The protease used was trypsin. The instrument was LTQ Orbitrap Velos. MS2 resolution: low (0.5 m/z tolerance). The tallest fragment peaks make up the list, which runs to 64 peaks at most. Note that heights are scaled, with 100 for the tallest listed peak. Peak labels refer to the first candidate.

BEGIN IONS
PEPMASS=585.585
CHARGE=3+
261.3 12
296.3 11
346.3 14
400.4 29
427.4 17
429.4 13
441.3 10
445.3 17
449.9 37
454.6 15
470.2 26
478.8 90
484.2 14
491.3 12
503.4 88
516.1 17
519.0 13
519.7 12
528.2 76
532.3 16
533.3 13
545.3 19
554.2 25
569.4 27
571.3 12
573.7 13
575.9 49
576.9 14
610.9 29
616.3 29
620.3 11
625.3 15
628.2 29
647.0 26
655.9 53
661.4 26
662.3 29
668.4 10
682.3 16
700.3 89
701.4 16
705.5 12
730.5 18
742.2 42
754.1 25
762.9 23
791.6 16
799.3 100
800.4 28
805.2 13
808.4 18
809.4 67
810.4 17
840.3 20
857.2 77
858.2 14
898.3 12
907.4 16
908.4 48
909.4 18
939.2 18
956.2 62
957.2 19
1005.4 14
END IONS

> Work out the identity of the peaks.
y4 = 484.2, y5 +S = 571.3, y6 +G = 628.2, y7 +N = 742.2, y8 +D = 857.2, y9 +V = 956.2, y9(2+) = 478.8, y10(2+) +V = 528.2, y12(2+) +AL = 620.3, y13(2+) +A = 655.9, y14(2+) +V = 705.5, y15(2+) +D = 762.9, b5 = 516.1, b7 +AL = 700.3, b8 +V = 799.3, b8(2+) = 400.4, b9 +V = 898.3, b9(2+) = 449.9, b15(2+) = 730.5, y5-17 = 554.2, b7 iso1 = 701.4, b8 iso1 = 800.4, y8 iso1 = 858.2, y9 iso1 = 957.2

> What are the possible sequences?
DDDVAALVVDNGSGMC(mmts)K [99%]

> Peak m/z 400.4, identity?
What appears at m/z 400.4 is b8(2+), namely the first 8 residues (DDDVAALV), charge 2+.

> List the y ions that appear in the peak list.
y4, y5, y6, y7, y8, y9, y10, y12, y13, y14 and y15.

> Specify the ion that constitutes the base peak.
m/z 799.3 is b8: the first 8 residues (DDDVAALV), charge 1+.